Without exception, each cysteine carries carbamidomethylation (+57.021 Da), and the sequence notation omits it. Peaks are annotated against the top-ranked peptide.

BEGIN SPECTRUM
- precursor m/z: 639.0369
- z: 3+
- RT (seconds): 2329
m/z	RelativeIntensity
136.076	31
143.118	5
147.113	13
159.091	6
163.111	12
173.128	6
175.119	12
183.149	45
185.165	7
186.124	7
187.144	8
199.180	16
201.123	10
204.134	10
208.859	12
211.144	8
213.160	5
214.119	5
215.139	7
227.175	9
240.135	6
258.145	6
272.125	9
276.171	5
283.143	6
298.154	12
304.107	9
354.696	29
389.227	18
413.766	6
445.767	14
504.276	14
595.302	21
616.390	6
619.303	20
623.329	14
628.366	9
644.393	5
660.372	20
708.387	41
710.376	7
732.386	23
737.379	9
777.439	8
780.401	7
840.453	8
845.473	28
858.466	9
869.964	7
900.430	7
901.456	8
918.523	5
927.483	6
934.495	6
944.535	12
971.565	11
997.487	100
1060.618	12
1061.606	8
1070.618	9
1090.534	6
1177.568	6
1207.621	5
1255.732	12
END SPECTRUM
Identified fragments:
147.113 → y1 +K
204.134 → y2 +G
504.276 → y5 +GKD
619.303 → y6 +D
732.386 → y7 +L
845.473 → y8 +I
944.535 → y9 +V
1255.732 → y12 +PTL
628.366 → y12++
276.171 → b2 +FK
660.372 → b6
858.466 → b8 +PT
971.565 → b9 +L
1070.618 → b10 +V
186.124 → y2-H2O
840.453 → b8-H2O
272.125 → int. VDG
Plausible peptides:
1. FKVDGIPTLVILDGKDGK [high, 99%]
Molecular formula: C88H147N21O26
Intensity explained: 27%
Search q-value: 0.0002
Likely interfering peptide: IPRPPM[+15.9949]PIPYNPFFGR, charge 3, m/z 639.01; its peaks: y1 175.119, b2 211.144, y5 623.329, b6 708.387, y7 900.430, b8 918.523, y8 997.487, y10 1207.621

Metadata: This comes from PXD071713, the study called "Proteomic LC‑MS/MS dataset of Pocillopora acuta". The sample under study is from Pocillopora acuta. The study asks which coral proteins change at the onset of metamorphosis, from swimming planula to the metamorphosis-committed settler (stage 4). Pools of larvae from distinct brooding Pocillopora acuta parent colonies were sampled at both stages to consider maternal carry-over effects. Conditions of this sample: material: whole larvae (pool of 10); time: stage 4 settler. Digestion was done with trypsin. How were the spectra acquired? On Q Exactive HF, using HCD.